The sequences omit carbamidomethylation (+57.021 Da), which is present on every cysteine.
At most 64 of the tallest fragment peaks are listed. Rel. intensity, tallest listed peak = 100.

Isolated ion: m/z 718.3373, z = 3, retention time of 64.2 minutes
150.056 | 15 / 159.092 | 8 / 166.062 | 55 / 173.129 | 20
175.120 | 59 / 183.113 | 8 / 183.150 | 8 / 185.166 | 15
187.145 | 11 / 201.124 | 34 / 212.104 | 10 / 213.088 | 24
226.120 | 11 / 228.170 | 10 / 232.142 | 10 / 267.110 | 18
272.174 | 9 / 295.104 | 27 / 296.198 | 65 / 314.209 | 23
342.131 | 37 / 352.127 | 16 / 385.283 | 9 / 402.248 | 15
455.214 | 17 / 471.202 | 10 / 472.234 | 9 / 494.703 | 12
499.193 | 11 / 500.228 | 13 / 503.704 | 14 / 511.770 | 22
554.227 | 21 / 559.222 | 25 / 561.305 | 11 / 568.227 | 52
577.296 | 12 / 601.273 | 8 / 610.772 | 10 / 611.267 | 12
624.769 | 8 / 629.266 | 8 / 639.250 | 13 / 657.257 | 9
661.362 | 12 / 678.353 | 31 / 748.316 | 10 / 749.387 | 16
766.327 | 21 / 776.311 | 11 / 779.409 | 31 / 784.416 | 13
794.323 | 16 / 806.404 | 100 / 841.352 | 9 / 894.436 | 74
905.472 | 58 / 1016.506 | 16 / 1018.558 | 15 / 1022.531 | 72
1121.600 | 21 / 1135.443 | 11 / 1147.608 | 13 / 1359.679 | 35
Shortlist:
1) [Formyl]-HEGFTGHPDEIVGATSSLDR	90%
Modified residues: formylation on the N-terminus; Formula: C91H137N27O34; Intensity explained: 55%; Bond coverage: 12 of 19; Precursor neutral mass: 2151.990 Da
Labelled peaks:
150.056 | 15 <unknown> / 159.092 | 8 <unknown> / 166.062 | 55 <b1> / 173.129 | 20 <int(SL-CO)>
175.120 | 59 <y1> / 183.113 | 8 <int(SL-H2O)> / 183.150 | 8 <unknown> / 185.166 | 15 <unknown>
187.145 | 11 <unknown> / 201.124 | 34 <int(SL)> / 212.104 | 10 <unknown> / 213.088 | 24 <int(PD)>
226.120 | 11 <unknown> / 228.170 | 10 <unknown> / 232.142 | 10 <unknown> / 267.110 | 18 <a2>
272.174 | 9 <unknown> / 295.104 | 27 <b2> / 296.198 | 65 <unknown> / 314.209 | 23 <unknown>
342.131 | 37 <int(PDE)> / 352.127 | 16 <b3> / 385.283 | 9 <unknown> / 402.248 | 15 <unknown>
455.214 | 17 <int(PDEI)> / 471.202 | 10 <a4> / 472.234 | 9 <unknown> / 494.703 | 12 <b9-H2O++>
499.193 | 11 <b4> / 500.228 | 13 <unknown> / 503.704 | 14 <b9++> / 511.770 | 22 <unknown>
554.227 | 21 <unknown> / 559.222 | 25 <b10-H2O++> / 561.305 | 11 <unknown> / 568.227 | 52 <b10++>
577.296 | 12 <y5> / 601.273 | 8 <unknown> / 610.772 | 10 <unknown> / 611.267 | 12 <unknown>
624.769 | 8 <b11++> / 629.266 | 8 <unknown> / 639.250 | 13 <b6-H2O> / 657.257 | 9 <unknown>
661.362 | 12 <unknown> / 678.353 | 31 <unknown> / 748.316 | 10 <unknown> / 749.387 | 16 <y7>
766.327 | 21 <a7> / 776.311 | 11 <b7-H2O> / 779.409 | 31 <unknown> / 784.416 | 13 <unknown>
794.323 | 16 <b7> / 806.404 | 100 <y8> / 841.352 | 9 <unknown> / 894.436 | 74 <unknown>
905.472 | 58 <y9> / 1016.506 | 16 <unknown> / 1018.558 | 15 <y10> / 1022.531 | 72 <unknown>
1121.600 | 21 <unknown> / 1135.443 | 11 <b10> / 1147.608 | 13 <y11> / 1359.679 | 35 <y13>

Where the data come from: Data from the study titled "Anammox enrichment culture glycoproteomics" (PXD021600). The study covers Candidatus Kuenenia stuttgartensis and Candidatus Brocadia sapporoensis. Conditions of this sample: material: enrichment culture biomass. Digestion enzyme: trypsin. Data were collected with HCD fragmentation on Q Exactive.